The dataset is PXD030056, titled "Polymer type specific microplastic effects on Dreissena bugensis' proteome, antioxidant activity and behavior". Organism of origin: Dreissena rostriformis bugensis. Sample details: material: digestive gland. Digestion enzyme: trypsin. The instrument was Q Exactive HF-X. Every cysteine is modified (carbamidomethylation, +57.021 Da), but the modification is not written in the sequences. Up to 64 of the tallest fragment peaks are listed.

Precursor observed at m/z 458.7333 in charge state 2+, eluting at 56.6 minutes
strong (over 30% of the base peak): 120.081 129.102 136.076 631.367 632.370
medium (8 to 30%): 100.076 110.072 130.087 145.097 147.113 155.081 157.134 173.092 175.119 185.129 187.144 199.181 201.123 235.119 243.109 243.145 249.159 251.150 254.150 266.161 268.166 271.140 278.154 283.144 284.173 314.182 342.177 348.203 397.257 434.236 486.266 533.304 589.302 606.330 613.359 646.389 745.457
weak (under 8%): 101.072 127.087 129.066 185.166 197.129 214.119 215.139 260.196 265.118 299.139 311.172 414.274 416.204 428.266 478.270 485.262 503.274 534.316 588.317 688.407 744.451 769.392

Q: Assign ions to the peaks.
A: imm. Q (101.072); imm. F (120.081); y1-H2O (129.102); y1-NH3 (130.087); imm. Y (136.076); y1 (147.113); y2 (278.154); a2 (283.144); y4 (478.270); y5-H2O (588.317); y5-NH3 (589.302); y5 (606.330); y6 (769.392)

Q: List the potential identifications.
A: FYQTVMK
ID confidence: near certain, 98%

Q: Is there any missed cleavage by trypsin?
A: Count: 0.

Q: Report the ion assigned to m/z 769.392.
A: The signal at m/z 769.392 is annotated y6: the last 6 residues (YQTVMK), charge 1+.